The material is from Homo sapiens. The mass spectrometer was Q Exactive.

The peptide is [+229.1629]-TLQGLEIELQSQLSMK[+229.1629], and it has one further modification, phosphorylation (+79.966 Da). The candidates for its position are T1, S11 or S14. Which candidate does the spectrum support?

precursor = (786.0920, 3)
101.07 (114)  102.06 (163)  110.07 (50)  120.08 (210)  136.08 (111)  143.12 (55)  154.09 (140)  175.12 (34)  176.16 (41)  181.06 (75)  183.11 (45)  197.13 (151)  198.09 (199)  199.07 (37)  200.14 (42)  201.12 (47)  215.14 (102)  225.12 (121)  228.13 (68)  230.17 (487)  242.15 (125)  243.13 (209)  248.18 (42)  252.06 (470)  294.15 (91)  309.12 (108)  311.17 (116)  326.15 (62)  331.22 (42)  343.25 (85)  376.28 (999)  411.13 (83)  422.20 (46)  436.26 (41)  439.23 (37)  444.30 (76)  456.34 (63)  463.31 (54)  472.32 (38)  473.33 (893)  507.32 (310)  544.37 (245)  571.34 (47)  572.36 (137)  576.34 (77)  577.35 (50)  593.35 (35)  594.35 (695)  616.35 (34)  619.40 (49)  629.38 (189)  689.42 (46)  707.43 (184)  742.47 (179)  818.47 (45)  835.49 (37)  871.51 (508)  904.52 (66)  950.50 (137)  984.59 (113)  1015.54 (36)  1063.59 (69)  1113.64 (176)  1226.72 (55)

The position is S11, as in [+229.1629]-TLQGLEIELQS[+79.9663]QLSMK[+229.1629]. The modification must be on S11, not on S14, to fit y3 at 594.35, y4 at 707.43 and y5 at 835.49. Modification at S11 explains b4 at 629.38, b5 at 742.47 and b6 at 871.51; modification at T1 does not.

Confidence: near certain
Ions assigned: 101.07 -> imm Q | 102.06 -> imm E | 183.11 -> int. LS-H2O | 201.12 -> int. LS | 215.14 -> int. LE-CO | 225.12 -> int. LE-H2O | 230.17 -> whole tag | 242.15 -> int. LQ | 243.13 -> int. LE | 331.22 -> b1 | 376.28 -> y1 | 444.30 -> b2 | 507.32 -> y2 | 544.37 -> a3 | 572.36 -> b3 | 576.34 -> y3-H2O | 577.35 -> y3-H2O iso1 | 594.35 -> y3 | 629.38 -> b4 | 689.42 -> y4-H2O | 707.43 -> y4 | 742.47 -> b5 | 818.47 -> y5-NH3 | 835.49 -> y5 | 871.51 -> b6 | 904.52 -> y6-H3PO4 | 984.59 -> b7 | 1113.64 -> b8 | 1226.72 -> b9